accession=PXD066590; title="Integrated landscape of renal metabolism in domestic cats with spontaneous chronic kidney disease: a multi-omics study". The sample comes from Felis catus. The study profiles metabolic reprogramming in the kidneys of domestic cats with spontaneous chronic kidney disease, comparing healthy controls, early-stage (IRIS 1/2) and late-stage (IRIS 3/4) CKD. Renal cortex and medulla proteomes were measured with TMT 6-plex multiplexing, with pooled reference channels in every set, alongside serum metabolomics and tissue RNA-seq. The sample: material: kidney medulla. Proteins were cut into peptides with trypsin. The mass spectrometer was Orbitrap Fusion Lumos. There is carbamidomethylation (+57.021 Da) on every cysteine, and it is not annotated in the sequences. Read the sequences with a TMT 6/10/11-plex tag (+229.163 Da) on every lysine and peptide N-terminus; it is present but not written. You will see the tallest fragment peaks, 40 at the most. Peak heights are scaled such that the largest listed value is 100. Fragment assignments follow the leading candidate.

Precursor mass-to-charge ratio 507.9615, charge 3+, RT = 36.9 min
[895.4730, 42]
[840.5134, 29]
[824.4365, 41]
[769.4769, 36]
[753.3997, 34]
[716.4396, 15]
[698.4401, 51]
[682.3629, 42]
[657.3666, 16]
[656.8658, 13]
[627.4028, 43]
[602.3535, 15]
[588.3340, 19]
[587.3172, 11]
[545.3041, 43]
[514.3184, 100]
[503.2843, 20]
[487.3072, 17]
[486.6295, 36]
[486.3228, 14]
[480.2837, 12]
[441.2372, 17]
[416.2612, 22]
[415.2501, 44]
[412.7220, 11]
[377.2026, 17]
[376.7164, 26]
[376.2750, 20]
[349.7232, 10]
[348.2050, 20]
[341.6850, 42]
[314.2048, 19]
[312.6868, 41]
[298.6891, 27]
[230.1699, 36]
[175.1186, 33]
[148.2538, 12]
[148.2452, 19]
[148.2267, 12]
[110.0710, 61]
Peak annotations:
m/z 175.1186: y1 +R
m/z 416.2612: y3 +LQ
m/z 545.3041: y4 +E
m/z 682.3629: y5 +H
m/z 341.6850: y5^2
m/z 753.3997: y6 +A
m/z 377.2026: y6^2
m/z 824.4365: y7 +A
m/z 412.7220: y7^2
m/z 895.4730: y8 +A
m/z 415.2501: b2 +GQ
m/z 514.3184: b3 +V
m/z 627.4028: b4 +L
m/z 698.4401: b5 +A
m/z 769.4769: b6 +A
m/z 840.5134: b7 +A
m/z 480.2837: b8-H2O^2
m/z 486.3228: a3
m/z 110.0710: H immonium
m/z 230.1699: intact tag
Top candidate: GQVLAAAHELQR - 99%
Formula: C63[13C]4H113N20[15N]O19
Error: +0.0 ppm
Matched intensity: 66%
From protein: Spectrin beta chain (SPTBN2, A0ABI8ASC8)
Residues: 1818-1829
Taxon: Felis catus
Order taken from the database: G1-Q2, L10-Q11